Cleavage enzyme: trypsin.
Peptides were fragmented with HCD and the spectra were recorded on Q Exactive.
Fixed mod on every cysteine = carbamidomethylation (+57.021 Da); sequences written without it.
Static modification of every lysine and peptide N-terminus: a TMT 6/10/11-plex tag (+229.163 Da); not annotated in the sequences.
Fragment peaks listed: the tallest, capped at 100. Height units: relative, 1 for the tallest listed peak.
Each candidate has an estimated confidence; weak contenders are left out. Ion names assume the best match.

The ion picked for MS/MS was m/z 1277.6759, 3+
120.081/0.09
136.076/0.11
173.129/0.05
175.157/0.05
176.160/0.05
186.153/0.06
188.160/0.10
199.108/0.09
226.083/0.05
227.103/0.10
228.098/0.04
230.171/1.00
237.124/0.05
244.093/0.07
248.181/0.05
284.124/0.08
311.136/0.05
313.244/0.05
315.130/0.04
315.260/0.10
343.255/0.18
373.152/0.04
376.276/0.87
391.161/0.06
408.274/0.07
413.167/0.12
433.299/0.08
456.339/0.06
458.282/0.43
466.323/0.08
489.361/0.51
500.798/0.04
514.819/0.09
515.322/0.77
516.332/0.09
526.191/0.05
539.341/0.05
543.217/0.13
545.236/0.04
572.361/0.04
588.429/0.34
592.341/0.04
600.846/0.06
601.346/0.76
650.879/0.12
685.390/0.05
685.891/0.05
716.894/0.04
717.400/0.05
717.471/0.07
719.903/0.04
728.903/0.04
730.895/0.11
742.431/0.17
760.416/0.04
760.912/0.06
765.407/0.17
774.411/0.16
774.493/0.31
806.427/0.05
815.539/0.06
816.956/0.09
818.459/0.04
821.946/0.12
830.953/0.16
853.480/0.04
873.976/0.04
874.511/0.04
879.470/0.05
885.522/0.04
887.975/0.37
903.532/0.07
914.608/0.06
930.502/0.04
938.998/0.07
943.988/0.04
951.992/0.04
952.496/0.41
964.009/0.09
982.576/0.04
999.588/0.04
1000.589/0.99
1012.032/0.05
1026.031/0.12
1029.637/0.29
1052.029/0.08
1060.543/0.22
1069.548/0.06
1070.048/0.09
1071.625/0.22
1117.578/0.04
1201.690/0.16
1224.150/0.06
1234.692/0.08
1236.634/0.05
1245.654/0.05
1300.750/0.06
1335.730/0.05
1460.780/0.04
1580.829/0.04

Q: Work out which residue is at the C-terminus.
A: K, lysine.

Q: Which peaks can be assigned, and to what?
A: {"376.276": "y(1)", "489.361": "y(2)", "588.429": "y(3)", "717.471": "y(4)", "774.493": "y(5)", "903.532": "y(6)", "1000.589": "y(7)", "500.798": "y(7)^2", "1071.625": "y(8)", "1234.692": "y(9)", "1335.730": "y(10)", "1580.829": "y(13)", "343.255": "b(1)", "458.282": "b(2)", "815.539": "b(3)", "408.274": "b(3)^2", "914.608": "b(4)", "1029.637": "b(5)", "515.322": "b(5)^2", "1201.690": "b(7)", "601.346": "b(7)^2", "1300.750": "b(8)", "650.879": "b(8)^2", "1460.780": "b(9)", "730.895": "b(9)^2", "774.411": "b(10)^2", "830.953": "b(11)^2", "887.975": "b(12)^2", "952.496": "b(13)^2", "1026.031": "b(14)^2", "1069.548": "b(15)^2", "885.522": "y(6)-18", "982.576": "y(7)-18", "592.341": "b(7)-18^2", "765.407": "b(10)-18^2", "821.946": "b(11)-18^2", "879.470": "b(12)-17^2", "943.988": "b(13)-17^2", "1060.543": "b(15)-18^2", "1117.578": "b(16)-17^2", "315.260": "a(1)", "199.108": "int. PE-28", "226.083": "int. NE-18", "227.103": "int. PE", "244.093": "int. NE", "284.124": "int. PEG", "373.152": "int. NEF-18", "391.161": "int. NEF", "413.167": "int. PEGE", "572.361": "int. DKV", "120.081": "imm F", "136.076": "imm Y", "230.171": "tag ion", "1070.048": "b(15)^2+i"}

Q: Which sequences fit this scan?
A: IDKVDGDVCSLNEFSITGSTYAPEGEVLK, 99%

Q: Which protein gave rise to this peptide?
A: Sarcoplasmic/endoplasmic reticulum calcium ATPase 1 (Atp2a1, Q8R429), residues 369 to 397.

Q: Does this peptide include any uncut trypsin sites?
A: n = 1; after K3.

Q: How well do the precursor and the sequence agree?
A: Calculated m/z: 1277.6708; error: +4.0 ppm.